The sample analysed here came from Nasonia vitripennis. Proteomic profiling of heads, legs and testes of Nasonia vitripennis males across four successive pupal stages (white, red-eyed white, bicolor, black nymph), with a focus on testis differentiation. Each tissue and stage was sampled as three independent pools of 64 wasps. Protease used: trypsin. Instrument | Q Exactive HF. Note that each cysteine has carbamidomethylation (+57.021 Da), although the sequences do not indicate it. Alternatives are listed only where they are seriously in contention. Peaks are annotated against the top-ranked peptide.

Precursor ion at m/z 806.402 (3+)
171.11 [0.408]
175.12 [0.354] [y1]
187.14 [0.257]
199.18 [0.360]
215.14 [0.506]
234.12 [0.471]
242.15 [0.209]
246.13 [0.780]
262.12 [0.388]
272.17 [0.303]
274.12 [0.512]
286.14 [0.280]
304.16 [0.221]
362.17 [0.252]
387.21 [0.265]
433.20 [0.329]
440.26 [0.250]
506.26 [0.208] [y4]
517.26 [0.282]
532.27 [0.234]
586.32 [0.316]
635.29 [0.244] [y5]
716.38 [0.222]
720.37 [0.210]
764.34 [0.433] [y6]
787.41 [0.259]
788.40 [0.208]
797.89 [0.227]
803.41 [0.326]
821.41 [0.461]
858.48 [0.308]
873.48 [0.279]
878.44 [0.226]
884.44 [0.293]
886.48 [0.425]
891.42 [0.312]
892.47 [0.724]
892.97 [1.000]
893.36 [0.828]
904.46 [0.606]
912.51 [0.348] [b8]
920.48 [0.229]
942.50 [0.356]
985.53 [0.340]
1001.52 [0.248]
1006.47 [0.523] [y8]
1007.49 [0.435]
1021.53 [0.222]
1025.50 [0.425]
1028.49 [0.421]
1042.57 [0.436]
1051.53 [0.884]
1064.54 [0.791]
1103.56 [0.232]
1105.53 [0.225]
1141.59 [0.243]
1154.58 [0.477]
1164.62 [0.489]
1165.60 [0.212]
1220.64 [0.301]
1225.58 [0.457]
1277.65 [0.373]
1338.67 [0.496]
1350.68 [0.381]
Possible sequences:
1. KLQLNISDLEEQLEEEETTR 0.90
Mods: none
Matched intensity: 9%
Backbone bonds with an ion: 6 of 19
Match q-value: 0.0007
Order not fixed by the main ion series: K1-D8, L9-Q12, L13-E14, E17-T19
Probably mixed in: AVDFVVPGPGKLELTWTSPSGEK (3+), giving 171.11 [b2], 286.14 [b3], 433.20 [b4], 517.26 [y5], 532.27 [b5], 891.42 [y8]